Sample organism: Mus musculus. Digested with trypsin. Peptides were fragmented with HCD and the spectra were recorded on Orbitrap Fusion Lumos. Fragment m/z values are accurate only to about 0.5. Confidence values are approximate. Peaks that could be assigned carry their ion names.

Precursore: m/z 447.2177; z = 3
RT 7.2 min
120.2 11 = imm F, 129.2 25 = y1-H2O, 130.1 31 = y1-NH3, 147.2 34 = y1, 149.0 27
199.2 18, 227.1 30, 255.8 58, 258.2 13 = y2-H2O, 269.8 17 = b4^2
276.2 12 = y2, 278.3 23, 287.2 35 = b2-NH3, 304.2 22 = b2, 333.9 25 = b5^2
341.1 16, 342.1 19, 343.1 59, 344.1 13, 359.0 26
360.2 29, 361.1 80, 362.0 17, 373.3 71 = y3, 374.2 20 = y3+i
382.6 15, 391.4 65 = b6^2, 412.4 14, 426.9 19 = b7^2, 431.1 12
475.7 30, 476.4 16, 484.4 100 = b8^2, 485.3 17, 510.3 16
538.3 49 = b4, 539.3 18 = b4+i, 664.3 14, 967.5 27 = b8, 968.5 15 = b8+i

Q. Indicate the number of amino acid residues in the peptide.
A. Length: 11 residues.

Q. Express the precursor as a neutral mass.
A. 1338.631 Da, which is the difference m/z − 1.00728 multiplied by 3.

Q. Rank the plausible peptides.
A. FRPHQDADPEK [firm]

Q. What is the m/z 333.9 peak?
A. The peak at m/z 333.9 is b5^2: the first 5 residues (FRPHQ), charge 2+.

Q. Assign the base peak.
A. The m/z 484.4 peak is b8^2, meaning the first 8 residues (FRPHQDAD), charge 2+.

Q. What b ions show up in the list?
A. b2, b4, b5, b6, b7 and b8.